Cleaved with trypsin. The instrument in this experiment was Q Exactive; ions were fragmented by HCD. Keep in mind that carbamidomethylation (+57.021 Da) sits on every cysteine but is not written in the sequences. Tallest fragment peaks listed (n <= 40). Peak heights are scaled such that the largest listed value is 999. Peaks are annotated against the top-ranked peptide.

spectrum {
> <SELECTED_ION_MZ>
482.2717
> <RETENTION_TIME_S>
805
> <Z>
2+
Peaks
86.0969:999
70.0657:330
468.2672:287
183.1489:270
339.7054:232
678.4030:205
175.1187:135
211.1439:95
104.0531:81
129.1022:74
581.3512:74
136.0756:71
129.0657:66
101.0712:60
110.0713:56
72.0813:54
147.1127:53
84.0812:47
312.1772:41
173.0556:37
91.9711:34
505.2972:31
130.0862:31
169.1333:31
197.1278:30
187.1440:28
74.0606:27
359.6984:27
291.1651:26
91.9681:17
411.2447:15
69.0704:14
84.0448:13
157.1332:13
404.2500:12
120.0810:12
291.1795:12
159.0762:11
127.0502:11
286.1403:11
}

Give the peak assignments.
175.1187: y1
312.1772: y2
411.2447: y3
468.2672: y4
581.3512: y5
291.1795: y5++
678.4030: y6
339.7054: y6++
173.0556: b2
286.1403: b3
183.1489: internal IP-CO
211.1439: internal IP
70.0657: imm(P)
72.0813: imm(V)
86.0969: imm(L/I)
110.0713: imm(H)

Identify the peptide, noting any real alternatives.
GDIPIGVHR [0.99]

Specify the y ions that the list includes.
y1, y2, y3, y4, y5 and y6.

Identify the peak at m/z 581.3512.
The peak at m/z 581.3512 is assigned to y5, which represents the last 5 residues (IGVHR), charge 1+.

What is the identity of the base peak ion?
Peak m/z 86.0969 -> imm(L/I): the immonium ion of leucine or isoleucine.

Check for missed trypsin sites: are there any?
No missed cleavages.